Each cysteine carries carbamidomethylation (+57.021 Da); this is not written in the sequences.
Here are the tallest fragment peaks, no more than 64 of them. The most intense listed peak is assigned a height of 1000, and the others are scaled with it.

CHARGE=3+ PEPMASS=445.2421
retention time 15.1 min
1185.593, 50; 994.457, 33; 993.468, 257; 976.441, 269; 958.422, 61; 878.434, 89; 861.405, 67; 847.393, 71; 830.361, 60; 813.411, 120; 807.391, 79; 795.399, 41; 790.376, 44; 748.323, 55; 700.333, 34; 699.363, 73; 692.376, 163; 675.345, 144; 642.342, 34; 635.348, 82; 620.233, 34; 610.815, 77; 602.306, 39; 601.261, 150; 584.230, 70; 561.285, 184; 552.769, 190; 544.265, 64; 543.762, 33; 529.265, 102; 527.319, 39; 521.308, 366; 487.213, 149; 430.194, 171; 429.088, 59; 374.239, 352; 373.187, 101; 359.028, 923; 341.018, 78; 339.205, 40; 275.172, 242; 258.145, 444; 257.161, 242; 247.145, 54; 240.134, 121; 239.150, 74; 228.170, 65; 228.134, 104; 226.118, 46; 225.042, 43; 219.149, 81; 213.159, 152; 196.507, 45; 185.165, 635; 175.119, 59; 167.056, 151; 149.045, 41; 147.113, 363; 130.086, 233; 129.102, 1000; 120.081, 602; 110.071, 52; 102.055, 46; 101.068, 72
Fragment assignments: 147.11 (y1 +K) | 275.17 (y2 +Q) | 374.24 (y3 +V) | 521.31 (y4 +F) | 635.35 (y5 +N) | 692.38 (y6 +G) | 807.39 (y7 +D) | 878.43 (y8 +A) | 993.47 (y9 +D) | 561.29 (y10(2+) +K) | 610.82 (y11(2+) +V) | 213.16 (b2 +LV) | 527.32 (b5 +KDA) | 642.34 (b6 +D) | 699.36 (b7 +G) | 813.41 (b8 +N) | 129.10 (y1-H2O) | 130.09 (y1-NH3) | 257.16 (y2-H2O) | 258.15 (y2-NH3) | 675.35 (y6-NH3) | 790.38 (y7-NH3) | 861.41 (y8-NH3) | 976.44 (y9-NH3) | 552.77 (y10-NH3(2+)) | 602.31 (y11-NH3(2+)) | 795.40 (b8-H2O) | 185.17 (a2) | 219.15 (internal FV-CO) | 228.13 (internal VQ) | 228.17 (internal VK) | 247.15 (internal FV) | 430.19 (internal KDAD) | 120.08 (immonium F)
Top hit: LVKDADGNFVQK
Chance of being right: 99%
Runners-up: none found
PTMs: none; Molecular formula: C59H96N16O19; Monoisotopic mass: 1332.7038 Da; Precursor error: +0.5 ppm; Matched intensity: 71%; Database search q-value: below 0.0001; Source protein: aspartyl aminopeptidase (SMACR_08078, A0A8S8ZSI8); Organism: Sordaria macrospora; Specificity: one end was not made by the enzyme; Order not shown by the fragments: none

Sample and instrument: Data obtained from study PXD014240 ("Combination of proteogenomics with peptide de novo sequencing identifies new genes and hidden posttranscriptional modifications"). The analysed material came from Sordaria macrospora. Enzymatic digestion was performed using trypsin.